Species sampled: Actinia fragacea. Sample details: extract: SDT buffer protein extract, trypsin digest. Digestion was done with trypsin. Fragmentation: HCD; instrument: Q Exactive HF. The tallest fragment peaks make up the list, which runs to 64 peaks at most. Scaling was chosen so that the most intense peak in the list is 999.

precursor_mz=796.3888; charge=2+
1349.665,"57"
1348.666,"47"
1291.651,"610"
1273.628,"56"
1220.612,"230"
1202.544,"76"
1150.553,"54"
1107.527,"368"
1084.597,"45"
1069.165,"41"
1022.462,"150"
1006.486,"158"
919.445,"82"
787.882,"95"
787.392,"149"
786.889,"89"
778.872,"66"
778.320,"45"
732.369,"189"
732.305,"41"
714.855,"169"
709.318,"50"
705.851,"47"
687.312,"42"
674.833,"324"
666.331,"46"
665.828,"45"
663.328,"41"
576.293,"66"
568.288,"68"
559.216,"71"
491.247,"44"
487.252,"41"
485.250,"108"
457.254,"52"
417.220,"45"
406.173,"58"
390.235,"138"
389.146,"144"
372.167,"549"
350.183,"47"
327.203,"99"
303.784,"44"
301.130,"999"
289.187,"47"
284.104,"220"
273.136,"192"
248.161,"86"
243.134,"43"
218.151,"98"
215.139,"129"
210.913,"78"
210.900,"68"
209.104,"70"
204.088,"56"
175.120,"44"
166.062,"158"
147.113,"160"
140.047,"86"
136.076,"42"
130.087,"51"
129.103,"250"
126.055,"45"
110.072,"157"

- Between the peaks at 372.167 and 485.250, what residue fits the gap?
  gap=113.083; residue=leucine or isoleucine (L/I); residue mass=113.084

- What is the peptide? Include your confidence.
  YHALTSSQQADTAAK 99%

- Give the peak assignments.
  110.072 [imm. H]; 129.103 [y1-H2O]; 130.087 [y1-NH3]; 136.076 [imm. Y]; 147.113 [y1]; 209.104 [int(HA)]; 215.139 [int(LT)]; 218.151 [y2]; 273.136 [a2]; 289.187 [y3]; 301.130 [b2]; 372.167 [b3]; 390.235 [y4]; 457.254 [a4]; 485.250 [b4]; 487.252 [y5-H2O]; 568.288 [b5-H2O]; 576.293 [y6]; 705.851 [y14-H2O++]; 714.855 [y14++]; 787.392 [precursor-H2O++]; 787.882 [precursor-NH3++]; 919.445 [y9]; 1006.486 [y10]; 1107.527 [y11]; 1202.544 [b11]; 1220.612 [y12]; 1273.628 [y13-H2O]; 1291.651 [y13]